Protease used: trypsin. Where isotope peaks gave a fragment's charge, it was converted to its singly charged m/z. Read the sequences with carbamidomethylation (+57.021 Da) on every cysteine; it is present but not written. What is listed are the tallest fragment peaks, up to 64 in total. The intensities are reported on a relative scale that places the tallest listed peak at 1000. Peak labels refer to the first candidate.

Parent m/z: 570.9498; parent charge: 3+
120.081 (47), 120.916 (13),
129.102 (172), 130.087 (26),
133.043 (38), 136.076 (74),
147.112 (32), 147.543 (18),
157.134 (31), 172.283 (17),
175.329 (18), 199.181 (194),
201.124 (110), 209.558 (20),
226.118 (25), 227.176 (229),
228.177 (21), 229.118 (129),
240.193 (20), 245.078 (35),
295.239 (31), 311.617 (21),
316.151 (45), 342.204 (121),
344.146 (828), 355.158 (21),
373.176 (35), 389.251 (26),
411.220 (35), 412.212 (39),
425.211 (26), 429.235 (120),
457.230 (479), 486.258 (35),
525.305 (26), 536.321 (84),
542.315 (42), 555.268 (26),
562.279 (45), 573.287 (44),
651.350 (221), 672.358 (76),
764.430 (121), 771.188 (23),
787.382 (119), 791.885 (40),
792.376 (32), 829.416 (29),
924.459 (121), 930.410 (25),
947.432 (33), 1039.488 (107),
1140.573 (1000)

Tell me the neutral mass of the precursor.
In daltons, 1709.828, from (m/z − 1.00728) × 3.

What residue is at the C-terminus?
Lysine [K].

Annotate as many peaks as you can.
* 147.11 = y1
* 389.25 = y3
* 536.32 = y4
* 651.35 = y5
* 764.43 = y6
* 924.46 = y7
* 1039.49 = y8
* 791.89 = y13 2+
* 373.18 = b3
* 486.26 = b4
* 573.29 = b5
* 672.36 = b6
* 787.38 = b7
* 947.43 = b8
* 129.10 = y1-H2O
* 130.09 = y1-NH3
* 226.12 = b2-H2O
* 355.16 = b3-H2O
* 555.27 = b5-H2O
* 429.24 = int(EISV)
* 120.08 = F immonium
* 133.04 = C(cam) immonium

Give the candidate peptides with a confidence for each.
KDEISVDCLDFNKK (0.99)

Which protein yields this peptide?
Serine/threonine-protein phosphatase 2A 55 kDa regulatory subunit B (LOC118270223, A0A9R0DVN8, Spodoptera frugiperda), residues 459 to 472; number of other genes with the same peptide: 2.